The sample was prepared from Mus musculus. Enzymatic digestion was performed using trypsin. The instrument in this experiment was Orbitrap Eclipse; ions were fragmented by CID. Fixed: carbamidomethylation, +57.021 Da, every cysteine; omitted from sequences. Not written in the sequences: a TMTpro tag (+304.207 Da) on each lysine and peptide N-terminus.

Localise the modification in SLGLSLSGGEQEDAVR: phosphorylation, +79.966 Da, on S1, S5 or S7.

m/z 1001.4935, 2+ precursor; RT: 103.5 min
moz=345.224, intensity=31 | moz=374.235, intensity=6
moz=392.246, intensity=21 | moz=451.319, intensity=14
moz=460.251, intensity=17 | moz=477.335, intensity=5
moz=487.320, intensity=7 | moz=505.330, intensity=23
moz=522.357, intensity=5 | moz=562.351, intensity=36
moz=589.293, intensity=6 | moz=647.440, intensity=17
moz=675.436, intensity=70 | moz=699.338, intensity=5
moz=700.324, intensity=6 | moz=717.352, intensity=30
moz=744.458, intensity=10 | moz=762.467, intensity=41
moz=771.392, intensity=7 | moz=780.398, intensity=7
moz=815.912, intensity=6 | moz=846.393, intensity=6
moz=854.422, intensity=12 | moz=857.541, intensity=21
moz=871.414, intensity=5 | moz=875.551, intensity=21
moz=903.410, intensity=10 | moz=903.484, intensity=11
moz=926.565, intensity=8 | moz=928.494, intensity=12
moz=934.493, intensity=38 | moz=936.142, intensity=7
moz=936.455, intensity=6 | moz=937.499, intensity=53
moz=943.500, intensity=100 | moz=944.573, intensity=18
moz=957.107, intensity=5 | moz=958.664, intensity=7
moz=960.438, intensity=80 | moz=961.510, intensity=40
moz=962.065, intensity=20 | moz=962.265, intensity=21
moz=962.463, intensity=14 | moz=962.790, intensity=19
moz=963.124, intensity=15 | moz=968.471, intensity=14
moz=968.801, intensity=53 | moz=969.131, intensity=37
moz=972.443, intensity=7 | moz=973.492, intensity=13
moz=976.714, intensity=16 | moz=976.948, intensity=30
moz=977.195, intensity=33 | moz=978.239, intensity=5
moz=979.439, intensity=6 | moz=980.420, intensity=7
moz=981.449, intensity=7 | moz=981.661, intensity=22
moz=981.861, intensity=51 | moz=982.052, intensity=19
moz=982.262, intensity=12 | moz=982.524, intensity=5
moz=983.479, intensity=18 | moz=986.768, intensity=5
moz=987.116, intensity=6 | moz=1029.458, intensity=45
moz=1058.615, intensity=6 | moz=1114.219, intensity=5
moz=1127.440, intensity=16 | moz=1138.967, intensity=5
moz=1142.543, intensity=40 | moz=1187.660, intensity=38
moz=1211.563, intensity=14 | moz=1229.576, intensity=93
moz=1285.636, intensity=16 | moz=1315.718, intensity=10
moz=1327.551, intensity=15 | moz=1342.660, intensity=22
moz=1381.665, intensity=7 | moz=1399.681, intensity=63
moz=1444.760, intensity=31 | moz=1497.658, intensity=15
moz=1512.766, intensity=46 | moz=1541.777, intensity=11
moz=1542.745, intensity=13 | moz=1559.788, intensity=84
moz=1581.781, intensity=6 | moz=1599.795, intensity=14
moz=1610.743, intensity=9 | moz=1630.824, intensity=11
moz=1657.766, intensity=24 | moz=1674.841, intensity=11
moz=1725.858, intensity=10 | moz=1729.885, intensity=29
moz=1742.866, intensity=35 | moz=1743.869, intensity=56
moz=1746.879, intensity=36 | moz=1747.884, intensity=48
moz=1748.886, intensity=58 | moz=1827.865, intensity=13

Answer: S7 (SLGLSLS(+79.97)GGEQEDAVR). The observation of b5 at 762.467, b6 at 875.551 and y10 at 1127.440 is consistent with S7 and inconsistent with S5. The assignment to S7 agrees with b3 at 562.351, b4 at 675.436 and b5 at 762.467, while the assignment to S1 does not.

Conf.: very strong, 99%
Ions assigned: 345.22 = y3; 392.25 = b1; 460.25 = y4; 477.34 = a2; 487.32 = b2-H2O; 505.33 = b2; 562.35 = b3; 589.29 = y5; 647.44 = a4; 675.44 = b4; 699.34 = y6-H2O; 700.32 = y6-NH3; 717.35 = y6; 744.46 = b5-H2O; 762.47 = b5; 846.39 = y7; 857.54 = b6-H2O; 875.55 = b6; 903.41 = y8; 944.57 = b7-H3PO4; 960.44 = y9; 1029.46 = y10-H3PO4; 1058.62 = b9-H3PO4; 1127.44 = y10; 1142.54 = y11-H3PO4; 1187.66 = b10-H3PO4; 1229.58 = y12-H3PO4; 1285.64 = b10; 1315.72 = b11-H3PO4; 1327.55 = y12; 1342.66 = y13-H3PO4; 1399.68 = y14-H3PO4; 1444.76 = b12-H3PO4; 1497.66 = y14; 1512.77 = y15-H3PO4; 1542.75 = b12; 1559.79 = b13-H3PO4; 1610.74 = y15; 1630.82 = b14-H3PO4; 1657.77 = b13; 1729.89 = b15-H3PO4; 1827.87 = b15